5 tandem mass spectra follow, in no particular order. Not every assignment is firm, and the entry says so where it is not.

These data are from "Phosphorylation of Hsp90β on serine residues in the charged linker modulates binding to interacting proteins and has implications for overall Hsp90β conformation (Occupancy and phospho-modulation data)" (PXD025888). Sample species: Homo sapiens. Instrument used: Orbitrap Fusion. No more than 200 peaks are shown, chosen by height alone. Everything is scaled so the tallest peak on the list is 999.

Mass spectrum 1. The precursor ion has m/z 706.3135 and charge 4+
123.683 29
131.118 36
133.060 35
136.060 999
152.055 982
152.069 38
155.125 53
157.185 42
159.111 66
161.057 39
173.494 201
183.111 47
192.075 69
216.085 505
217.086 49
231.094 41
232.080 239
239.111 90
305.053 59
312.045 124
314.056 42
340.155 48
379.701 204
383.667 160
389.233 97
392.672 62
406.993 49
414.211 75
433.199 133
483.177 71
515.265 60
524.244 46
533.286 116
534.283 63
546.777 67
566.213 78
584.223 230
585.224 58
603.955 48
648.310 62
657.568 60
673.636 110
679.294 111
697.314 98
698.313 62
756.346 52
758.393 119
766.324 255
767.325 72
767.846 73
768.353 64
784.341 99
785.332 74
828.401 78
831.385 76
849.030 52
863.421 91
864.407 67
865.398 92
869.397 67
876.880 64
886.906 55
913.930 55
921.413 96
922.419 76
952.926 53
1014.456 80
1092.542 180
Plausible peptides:
#1 HTEDTISVAS(+79.97)SLHSSPPAS(+79.97)PQGSPHK(+8.01): very low
#2 HTEDTISVASSLHS(+79.97)SPPAS(+79.97)PQGSPHK(+8.01): very low
#3 HTEDTISVASS(+79.97)LHSSPPAS(+79.97)PQGSPHK(+8.01): very low
#4 HTEDTISVASSLHSS(+79.97)PPAS(+79.97)PQGSPHK(+8.01): very low
Too few site-determining ions to place the modification firmly.
Source protein: Rap guanine nucleotide exchange factor 6 (RAPGEF6, Q8TEU7); Protein's organism: Homo sapiens; Observed mass: 2821.225 Da
Annotation for the leading candidate: 155.125 is y1, 239.111 is b2, 340.155 is a3, 379.701 is y7++, 383.667 is b7-H2O++, 389.233 is y3, 392.672 is b7++, 414.211 is y8-H3PO4++, 433.199 is b8-H2O++, 483.177 is b4, 533.286 is y5, 534.283 is y5 13C, 546.777 is y11-H3PO4++, 566.213 is b5-H2O, 584.223 is b5, 585.224 is b5 13C, 679.294 is b6-H2O, 697.314 is b6, 698.313 is b6 13C, 756.346 is a7, 758.393 is y7, 766.324 is b7-H2O, 767.325 is b7-H2O 13C, 767.846 is b15-H3PO4++, 768.353 is b15-H3PO4++ 13C, 784.341 is b7, 785.332 is b7 13C, 921.413 is y18-H3PO4++, 1014.456 is y20-H3PO4++, 1092.542 is y11-H3PO4

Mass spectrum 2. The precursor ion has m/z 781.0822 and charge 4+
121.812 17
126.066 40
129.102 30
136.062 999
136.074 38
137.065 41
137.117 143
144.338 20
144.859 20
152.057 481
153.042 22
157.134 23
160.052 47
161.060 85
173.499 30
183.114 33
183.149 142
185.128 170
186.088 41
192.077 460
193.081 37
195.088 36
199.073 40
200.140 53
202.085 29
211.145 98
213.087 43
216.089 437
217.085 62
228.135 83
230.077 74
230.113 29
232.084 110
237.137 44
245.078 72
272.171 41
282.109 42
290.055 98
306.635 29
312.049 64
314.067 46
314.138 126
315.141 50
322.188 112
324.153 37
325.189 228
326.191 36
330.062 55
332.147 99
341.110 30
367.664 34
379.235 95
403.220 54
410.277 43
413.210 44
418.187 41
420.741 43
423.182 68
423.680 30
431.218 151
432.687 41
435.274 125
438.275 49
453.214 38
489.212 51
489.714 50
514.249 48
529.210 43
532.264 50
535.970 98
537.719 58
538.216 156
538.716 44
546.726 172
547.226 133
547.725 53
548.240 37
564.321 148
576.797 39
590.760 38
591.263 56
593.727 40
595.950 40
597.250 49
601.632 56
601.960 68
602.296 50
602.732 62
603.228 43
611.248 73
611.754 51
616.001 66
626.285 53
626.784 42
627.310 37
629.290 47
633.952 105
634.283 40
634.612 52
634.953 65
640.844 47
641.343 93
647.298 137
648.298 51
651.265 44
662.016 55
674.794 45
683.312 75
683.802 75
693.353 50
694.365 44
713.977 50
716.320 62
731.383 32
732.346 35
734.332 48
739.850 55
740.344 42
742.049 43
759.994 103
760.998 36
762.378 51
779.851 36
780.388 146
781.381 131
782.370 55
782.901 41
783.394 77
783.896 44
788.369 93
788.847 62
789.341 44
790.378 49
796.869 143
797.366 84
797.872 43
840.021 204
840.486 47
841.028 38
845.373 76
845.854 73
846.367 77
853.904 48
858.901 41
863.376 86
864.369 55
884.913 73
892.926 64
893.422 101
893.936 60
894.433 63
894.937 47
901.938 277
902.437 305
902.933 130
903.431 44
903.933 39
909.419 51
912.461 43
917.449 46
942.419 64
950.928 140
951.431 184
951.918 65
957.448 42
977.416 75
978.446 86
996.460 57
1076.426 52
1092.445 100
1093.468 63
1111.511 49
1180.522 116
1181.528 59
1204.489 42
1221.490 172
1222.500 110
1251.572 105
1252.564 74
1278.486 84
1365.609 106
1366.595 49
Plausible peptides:
#1 GHHVTDSENDEPLNLNASDSES(+79.97)EELHR(+10.01): low
#2 GHHVTDSENDEPLNLNAS(+79.97)DSESEELHR(+10.01): very low
#3 GHHVTDSENDEPLNLNASDS(+79.97)ESEELHR(+10.01): very low
Too few site-determining ions to place the modification firmly.
Source protein: Protein IWS1 homolog (IWS1, Q96ST2); Protein's organism: Homo sapiens; Observed mass: 3120.300 Da
Annotation for the leading candidate: 183.149 is int PL-CO, 185.128 is y1, 186.088 is int NA, 195.088 is b2, 199.073 is int TD-H2O, 200.140 is int LN-CO, 202.085 is int ND-CO, 211.145 is int PL, 217.085 is int TD, 228.135 is int LN, 230.077 is int ND, 237.137 is int HV, 245.078 is int DE, 314.138 is b3-H2O, 315.141 is b3-H2O 13C, 322.188 is y2, 324.153 is b6++, 325.189 is int PLN, 326.191 is int PLN 13C, 332.147 is b3, 367.664 is b7++, 403.220 is a4, 413.210 is b4-H2O, 423.182 is b8-H2O++, 423.680 is b8-H2O++ 13C, 431.218 is b4, 435.274 is y3, 438.275 is int PLNL, 453.214 is int HVTD, 489.212 is b9++, 489.714 is b9++ 13C, 514.249 is b5-H2O, 532.264 is b5, 537.719 is b10-H2O++, 538.216 is b10-NH3++, 538.716 is b10-NH3++ 13C, 546.726 is b10++, 547.226 is b10++ 13C, 547.725 is b10++ 13C2, 564.321 is y4, 590.760 is y10-H3PO4++, 602.732 is b11-NH3++, 603.228 is b11-NH3++ 13C, 611.248 is b11++, 611.754 is b11++ 13C, 626.285 is y11-H3PO4++, 626.784 is y11-H3PO4++ 13C, 629.290 is b6-H2O, 647.298 is b6, 648.298 is b6 13C, 651.265 is b12-NH3++, 683.312 is y12-H3PO4++, 693.353 is y5, 694.365 is y5 13C, 716.320 is b13++, 734.332 is b7, 739.850 is y13-H3PO4++, 740.344 is y13-H3PO4++ 13C, 762.378 is y6-H3PO4, 788.847 is y13++, 789.341 is y13++ 13C, 796.869 is y14-H3PO4++, 797.366 is y14-H3PO4++ 13C, 797.872 is y14-H3PO4++ 13C2, 845.373 is b8-H2O, 845.854 is y14++, 846.367 is y14++ 13C, 863.376 is b8, 864.369 is b8 13C, 901.938 is y16-H3PO4++, 902.437 is y16-H3PO4++ 13C, 902.933 is y16-H3PO4++ 13C2, 903.431 is y16-H3PO4++ 13C3, 942.419 is y16-NH3++, 950.928 is y16++, 951.431 is y16++ 13C, 951.918 is y16++ 13C2, 957.448 is b18-NH3++, 977.416 is b9, 978.446 is y8-H3PO4, 1076.426 is y8, 1092.445 is b10, 1093.468 is y9-H3PO4, 1180.522 is y10-H3PO4, 1181.528 is y10-H3PO4 13C, 1204.489 is b11-NH3, 1221.490 is b11, 1222.500 is b11 13C, 1251.572 is y11-H3PO4, 1252.564 is y11-H3PO4 13C, 1278.486 is y10, 1365.609 is y12-H3PO4, 1366.595 is y12-H3PO4 13C

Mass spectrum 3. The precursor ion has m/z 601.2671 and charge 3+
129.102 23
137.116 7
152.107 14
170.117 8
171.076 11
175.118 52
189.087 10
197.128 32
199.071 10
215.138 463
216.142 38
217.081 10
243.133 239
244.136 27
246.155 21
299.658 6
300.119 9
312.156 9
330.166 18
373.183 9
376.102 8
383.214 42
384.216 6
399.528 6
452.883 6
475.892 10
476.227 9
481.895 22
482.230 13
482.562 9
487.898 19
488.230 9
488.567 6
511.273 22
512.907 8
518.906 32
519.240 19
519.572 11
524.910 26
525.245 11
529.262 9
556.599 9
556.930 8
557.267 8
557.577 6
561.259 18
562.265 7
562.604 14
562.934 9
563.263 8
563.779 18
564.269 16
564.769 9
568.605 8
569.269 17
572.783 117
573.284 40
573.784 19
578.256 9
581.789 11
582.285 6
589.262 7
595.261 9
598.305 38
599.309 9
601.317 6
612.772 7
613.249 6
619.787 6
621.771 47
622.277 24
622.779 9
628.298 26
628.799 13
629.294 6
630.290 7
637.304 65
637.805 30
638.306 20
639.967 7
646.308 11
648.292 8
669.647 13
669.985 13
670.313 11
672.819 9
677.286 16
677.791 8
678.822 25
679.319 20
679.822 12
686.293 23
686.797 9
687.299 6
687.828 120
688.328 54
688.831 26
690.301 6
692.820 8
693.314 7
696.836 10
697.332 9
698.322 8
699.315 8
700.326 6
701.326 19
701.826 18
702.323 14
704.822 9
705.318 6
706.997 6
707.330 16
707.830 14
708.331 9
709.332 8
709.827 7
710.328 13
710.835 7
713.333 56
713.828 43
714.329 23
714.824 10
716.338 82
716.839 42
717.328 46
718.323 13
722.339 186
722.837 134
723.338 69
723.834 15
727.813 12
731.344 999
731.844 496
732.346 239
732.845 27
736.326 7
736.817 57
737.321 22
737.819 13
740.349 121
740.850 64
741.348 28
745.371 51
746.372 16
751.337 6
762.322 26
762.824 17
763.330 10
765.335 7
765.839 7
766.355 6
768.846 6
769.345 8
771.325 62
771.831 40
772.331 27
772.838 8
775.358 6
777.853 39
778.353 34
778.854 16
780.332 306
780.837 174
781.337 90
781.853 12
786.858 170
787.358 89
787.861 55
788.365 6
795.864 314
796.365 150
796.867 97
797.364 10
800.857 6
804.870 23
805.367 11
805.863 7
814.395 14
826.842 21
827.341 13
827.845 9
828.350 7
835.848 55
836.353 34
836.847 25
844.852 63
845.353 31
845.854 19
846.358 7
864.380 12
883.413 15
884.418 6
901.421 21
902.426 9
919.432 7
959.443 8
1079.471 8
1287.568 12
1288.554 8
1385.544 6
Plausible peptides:
#1 LESTESRSS(+79.97)FSQHAR: moderate
#2 LESTESRS(+79.97)SFSQHAR: very low
#3 LESTES(+79.97)RSSFSQHAR: very low
Too few site-determining ions to place the modification firmly.
Source protein: Prelamin-A/C (LMNA, P02545); Protein's organism: Homo sapiens; Observed mass: 1800.779 Da
Annotation for the leading candidate: 171.076 is int ST-H2O, 175.118 is y1, 189.087 is int ST, 199.071 is int ES-H2O, 215.138 is a2, 216.142 is int SR-CO, 217.081 is int ES, 243.133 is b2, 244.136 is int SR, 246.155 is y2, 299.658 is y5++, 312.156 is b3-H2O, 330.166 is b3, 373.183 is int ESR, 383.214 is y3, 384.216 is y3 13C, 511.273 is y4, 529.262 is y9-H3PO4++, 568.605 is prec-H3PO4+++, 572.783 is y10-H3PO4++, 573.284 is y10-H3PO4++ 13C, 573.784 is y10-H3PO4++ 13C2, 578.256 is y9++, 595.261 is prec-H2O+++, 598.305 is y5, 599.309 is y5 13C, 612.772 is y10-H2O++, 621.771 is y10++, 622.277 is y10++ 13C, 622.779 is y10++ 13C2, 637.304 is y11-H3PO4++, 637.805 is y11-H3PO4++ 13C, 638.306 is y11-H3PO4++ 13C2, 677.286 is y11-H2O++, 677.791 is y11-H2O++ 13C, 686.293 is y11++, 686.797 is y11++ 13C, 687.299 is y11++ 13C2, 687.828 is y12-H3PO4++, 688.328 is y12-H3PO4++ 13C, 688.831 is y12-H3PO4++ 13C2, 727.813 is y12-H2O++, 731.344 is y13-H3PO4++, 731.844 is y13-H3PO4++ 13C, 732.346 is y13-H3PO4++ 13C2, 732.845 is y13-H3PO4++ 13C3, 736.817 is y12++, 737.321 is y12++ 13C, 737.819 is y12++ 13C2, 745.371 is y6, 746.372 is y6 13C, 771.325 is y13-H2O++, 771.831 is y13-H2O++ 13C, 772.331 is y13-H2O++ 13C2, 772.838 is y13-H2O++ 13C3, 780.332 is y13++, 780.837 is y13++ 13C, 781.337 is y13++ 13C2, 795.864 is y14-H3PO4++, 796.365 is y14-H3PO4++ 13C, 796.867 is y14-H3PO4++ 13C2, 797.364 is y14-H3PO4++ 13C3, 814.395 is y7-H3PO4, 835.848 is y14-H2O++, 836.353 is y14-H2O++ 13C, 836.847 is y14-H2O++ 13C2, 844.852 is y14++, 845.353 is y14++ 13C, 845.854 is y14++ 13C2, 846.358 is y14++ 13C3, 901.421 is y8-H3PO4, 902.426 is y8-H3PO4 13C, 959.443 is b9-H3PO4

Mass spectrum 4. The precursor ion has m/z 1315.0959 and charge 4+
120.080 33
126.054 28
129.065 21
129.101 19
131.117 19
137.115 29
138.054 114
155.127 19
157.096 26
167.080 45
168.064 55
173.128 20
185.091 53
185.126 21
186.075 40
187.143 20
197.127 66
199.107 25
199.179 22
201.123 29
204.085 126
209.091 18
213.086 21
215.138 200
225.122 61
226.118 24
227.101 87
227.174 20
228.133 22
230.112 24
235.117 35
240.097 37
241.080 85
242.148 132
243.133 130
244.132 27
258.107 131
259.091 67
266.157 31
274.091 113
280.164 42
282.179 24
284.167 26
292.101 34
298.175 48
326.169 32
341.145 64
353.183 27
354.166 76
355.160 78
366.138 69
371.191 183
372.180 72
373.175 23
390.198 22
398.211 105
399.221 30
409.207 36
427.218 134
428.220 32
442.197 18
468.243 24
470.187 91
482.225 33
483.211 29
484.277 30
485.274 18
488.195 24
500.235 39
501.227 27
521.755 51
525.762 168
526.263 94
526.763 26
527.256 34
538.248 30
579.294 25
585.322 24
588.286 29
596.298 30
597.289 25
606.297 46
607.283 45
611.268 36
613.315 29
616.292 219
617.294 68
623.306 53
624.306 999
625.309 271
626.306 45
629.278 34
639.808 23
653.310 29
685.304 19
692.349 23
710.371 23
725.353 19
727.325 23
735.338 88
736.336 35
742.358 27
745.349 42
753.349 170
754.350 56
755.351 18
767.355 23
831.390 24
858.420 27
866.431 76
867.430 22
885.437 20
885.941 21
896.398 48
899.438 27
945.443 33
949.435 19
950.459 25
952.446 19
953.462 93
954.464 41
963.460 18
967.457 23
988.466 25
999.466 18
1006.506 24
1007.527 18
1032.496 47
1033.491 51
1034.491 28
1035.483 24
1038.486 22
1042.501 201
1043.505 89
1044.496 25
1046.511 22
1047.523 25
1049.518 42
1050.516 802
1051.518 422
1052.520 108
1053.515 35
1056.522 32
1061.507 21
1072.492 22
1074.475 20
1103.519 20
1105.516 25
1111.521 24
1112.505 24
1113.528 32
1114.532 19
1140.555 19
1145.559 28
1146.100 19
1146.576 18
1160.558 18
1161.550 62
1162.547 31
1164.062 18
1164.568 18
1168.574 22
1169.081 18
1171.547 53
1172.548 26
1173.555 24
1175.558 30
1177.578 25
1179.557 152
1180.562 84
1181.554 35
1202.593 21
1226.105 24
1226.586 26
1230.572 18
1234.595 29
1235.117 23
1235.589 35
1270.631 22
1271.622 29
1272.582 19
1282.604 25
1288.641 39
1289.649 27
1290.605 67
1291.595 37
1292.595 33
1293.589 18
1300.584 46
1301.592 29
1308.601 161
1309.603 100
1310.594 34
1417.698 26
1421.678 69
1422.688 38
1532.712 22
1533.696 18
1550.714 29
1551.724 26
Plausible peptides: unidentified
Observed mass: 5256.354 Da

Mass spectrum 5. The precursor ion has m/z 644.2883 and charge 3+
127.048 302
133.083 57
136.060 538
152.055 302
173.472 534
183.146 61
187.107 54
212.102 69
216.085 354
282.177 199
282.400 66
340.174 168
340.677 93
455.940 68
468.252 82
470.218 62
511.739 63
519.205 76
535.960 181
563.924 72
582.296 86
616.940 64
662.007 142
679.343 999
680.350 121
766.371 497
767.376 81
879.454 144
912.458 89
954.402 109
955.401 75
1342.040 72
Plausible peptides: not identified
Observed mass: 1929.843 Da